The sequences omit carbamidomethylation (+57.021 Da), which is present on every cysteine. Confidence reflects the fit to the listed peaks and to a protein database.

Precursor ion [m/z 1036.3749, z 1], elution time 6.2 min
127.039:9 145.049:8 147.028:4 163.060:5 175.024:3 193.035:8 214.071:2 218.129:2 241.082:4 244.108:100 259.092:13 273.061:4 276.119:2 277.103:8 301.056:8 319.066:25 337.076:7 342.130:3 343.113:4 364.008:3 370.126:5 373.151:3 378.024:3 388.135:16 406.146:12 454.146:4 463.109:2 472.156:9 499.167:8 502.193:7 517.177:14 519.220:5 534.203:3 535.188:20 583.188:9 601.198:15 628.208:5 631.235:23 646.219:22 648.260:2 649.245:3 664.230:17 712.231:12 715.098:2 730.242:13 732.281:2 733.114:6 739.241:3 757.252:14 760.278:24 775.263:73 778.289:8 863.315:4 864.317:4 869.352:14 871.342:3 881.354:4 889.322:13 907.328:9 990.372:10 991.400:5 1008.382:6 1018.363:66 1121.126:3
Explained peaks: y5 (649.245) | y6 +E (778.289) | y7 +E (907.328) | b2 +EE (259.092) | b3 +E (388.135) | b4 +E (517.177) | b5 +E (646.219) | b6 +E (775.263) | y2-H2O (244.108) | y3-H2O (373.151) | y4-H2O (502.193) | y5-H2O (631.235) | y6-H2O (760.278) | y7-H2O (889.322) | b4-H2O (499.167) | b5-H2O (628.208) | b6-H2O (757.252) | p-H2O (1018.363)
Suggested sequence: EEEEEEWG, probability 0.90
Theoretical neutral mass: 1035.3669 Da; Explained intensity: 58%; Measured neutral mass: 1035.368 Da

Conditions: Sample from Homo sapiens. Conditions of this sample: strain: A375; material: melanoma cells; genotype: wild type; extract: MHC class I immunopeptides (mild acid elution); method: Orbitrap Astral, data dependent acquisition. Peptides analyzed as is, no protease digest. The peptide ions were fragmented by HCD.